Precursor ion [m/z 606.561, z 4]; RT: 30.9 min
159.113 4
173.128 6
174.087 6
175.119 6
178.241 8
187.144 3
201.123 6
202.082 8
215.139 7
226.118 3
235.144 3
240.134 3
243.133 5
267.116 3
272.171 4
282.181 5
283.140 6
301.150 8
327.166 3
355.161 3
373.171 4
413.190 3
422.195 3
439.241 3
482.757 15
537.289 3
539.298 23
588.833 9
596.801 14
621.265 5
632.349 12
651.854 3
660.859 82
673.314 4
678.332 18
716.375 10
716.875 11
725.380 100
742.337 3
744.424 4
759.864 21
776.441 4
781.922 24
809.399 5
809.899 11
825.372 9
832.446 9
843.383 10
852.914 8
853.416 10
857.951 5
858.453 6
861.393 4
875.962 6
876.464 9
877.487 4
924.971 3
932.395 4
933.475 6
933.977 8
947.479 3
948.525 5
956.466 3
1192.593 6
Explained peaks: y1 +R = 175.119, y4 +PHQ = 537.289, y7^2+ +SPR = 439.241, y8^2+ +S = 482.757, y9^2+ +I = 539.298, y10^2+ +V = 588.833, y11^2+ +S = 632.349, y12^2+ +G = 660.859, y13^2+ +E = 725.380, y14^2+ +I = 781.922, y15^2+ +T = 832.446, y16^2+ +S = 875.962, y17^2+ +D = 933.475, b2 +NS = 202.082, b3 +V = 301.150, b7 = 673.314, b9 +ST = 861.393, y8-NH3 = 947.479, y12-H2O^2+ = 651.854, y13-H2O^2+ = 716.375, b3-H2O = 283.140, b8-H2O = 742.337, b9-H2O = 843.383, b10-H2O = 956.466, a2 = 174.087, SL-CO internal = 173.128, TI-CO internal = 187.144, SL internal = 201.123, TI internal = 215.139, IE internal = 243.133, GSLD internal = 373.171, y13-H2O^2+ isotope = 716.875, y16^2+ isotope = 876.464, y17^2+ isotope = 933.977
Leading candidate: NSVGSLDSTIEGSVISSPRPHQR
P(correct): 0.99
PTMs: none
Theoretical neutral mass: 2422.2201 Da
Cleavages seen: 15 of 22
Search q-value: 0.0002
Taxon: Homo sapiens
Precursor neutral mass: 2422.215 Da
Residues whose order the peaks leave open: N1-S2, G4-L6, S17-R19, P20-Q22

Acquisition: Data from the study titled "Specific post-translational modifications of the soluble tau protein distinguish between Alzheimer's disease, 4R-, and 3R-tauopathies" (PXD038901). The sample analysed here came from Homo sapiens. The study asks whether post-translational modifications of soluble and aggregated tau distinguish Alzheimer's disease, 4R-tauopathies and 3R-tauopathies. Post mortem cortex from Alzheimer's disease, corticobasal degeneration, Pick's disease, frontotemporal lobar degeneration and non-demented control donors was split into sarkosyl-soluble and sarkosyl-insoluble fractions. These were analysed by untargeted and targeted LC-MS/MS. Sample details: material: post mortem brain cortex. The peptides come from proteins digested with trypsin. Which instrument and fragmentation? Orbitrap Fusion Lumos and HCD.